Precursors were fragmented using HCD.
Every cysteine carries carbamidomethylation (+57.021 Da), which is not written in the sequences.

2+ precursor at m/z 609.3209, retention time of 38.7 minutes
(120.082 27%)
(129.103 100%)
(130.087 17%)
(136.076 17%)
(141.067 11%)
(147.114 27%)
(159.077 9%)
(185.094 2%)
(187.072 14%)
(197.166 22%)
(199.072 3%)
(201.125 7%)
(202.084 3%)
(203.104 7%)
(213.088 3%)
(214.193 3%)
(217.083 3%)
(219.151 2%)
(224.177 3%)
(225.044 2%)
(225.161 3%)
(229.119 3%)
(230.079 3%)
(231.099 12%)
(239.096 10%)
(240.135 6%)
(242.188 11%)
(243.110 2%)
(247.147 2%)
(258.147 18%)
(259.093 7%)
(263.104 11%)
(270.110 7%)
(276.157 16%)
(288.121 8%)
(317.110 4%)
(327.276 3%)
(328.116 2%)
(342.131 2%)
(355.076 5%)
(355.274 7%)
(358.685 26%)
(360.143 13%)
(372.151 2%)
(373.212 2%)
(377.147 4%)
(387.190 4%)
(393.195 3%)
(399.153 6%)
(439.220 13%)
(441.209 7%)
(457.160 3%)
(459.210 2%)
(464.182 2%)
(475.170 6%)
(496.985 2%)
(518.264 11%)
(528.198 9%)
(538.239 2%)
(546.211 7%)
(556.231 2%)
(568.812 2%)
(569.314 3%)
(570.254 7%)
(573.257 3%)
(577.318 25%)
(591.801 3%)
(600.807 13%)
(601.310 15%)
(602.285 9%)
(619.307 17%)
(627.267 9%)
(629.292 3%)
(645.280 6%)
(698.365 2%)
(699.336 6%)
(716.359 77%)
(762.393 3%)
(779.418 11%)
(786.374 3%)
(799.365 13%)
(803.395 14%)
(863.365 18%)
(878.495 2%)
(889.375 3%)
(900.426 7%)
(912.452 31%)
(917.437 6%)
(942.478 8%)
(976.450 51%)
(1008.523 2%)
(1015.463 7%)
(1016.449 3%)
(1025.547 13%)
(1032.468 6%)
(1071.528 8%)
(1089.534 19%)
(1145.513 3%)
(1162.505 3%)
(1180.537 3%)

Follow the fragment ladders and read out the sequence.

The precursor at m/z 609.3209, charge 2+, has a neutral mass of 1216.627 Da.

With water plus a proton (19.018) as the starting point, the y ladder from the C-terminus reads:
y1 147.114: +128.096 = K
y2 276.157: +129.043 = E
y3 439.220: +163.063 = Y
y4 602.285: +163.065 = Y
y6 863.365: +261.080 = a gap (could be C(+57.02) + T, or M(+15.99) + N, in either order)
y7 976.450: +113.085 = L/I
y8 1089.534: +113.084 = L/I
Step from the final y ion to the whole peptide (MH+): 128.10 = K

Stepping through the b ions from the N-terminus, beginning from a proton (1.007):
b2 242.188: +241.181 = a gap (could be K + L/I, in either order)
b3 355.274: +113.086 = L/I
b? 779.418: +424.144 = a gap, not read here
b? 942.478: +163.060 = Y
b? 1071.528: +129.050 = E
Delta mass, final b ion to full peptide (MH+ minus water): 128.10 = K

Reading, N- to C-terminus: KLL(261.080 Da)YYEK (unresolved stretches are given as masses). L is written for L/I.

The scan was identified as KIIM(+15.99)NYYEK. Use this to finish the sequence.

The gap of 261.080 is M(+15.99)N, calculated 261.078.
Peptide mass: 1216.616 Da (calculated).

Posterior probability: 99%
Peaks accounted for: 129.103: y1-H2O, 130.087: y1-NH3, 136.076: Imm-Y, 147.114: y1, 214.193: a2, 224.177: b2-H2O, 225.161: b2-NH3, 242.188: b2, 258.147: y2-H2O, 276.157: y2, 327.276: a3, 355.274: b3, 439.220: y3, 538.239: internal IM(+15.99)NY, 577.318: precursor-CH4SO(2+), 600.807: precursor-NH3(2+), 601.310: precursor-NH3(2+) iso1, 602.285: y4, 762.393: b6-NH3, 779.418: b6, 799.365: y6-CH4SO, 863.365: y6, 912.452: y7-CH4SO, 942.478: b7, 976.450: y7, 1071.528: b8, 1089.534: y8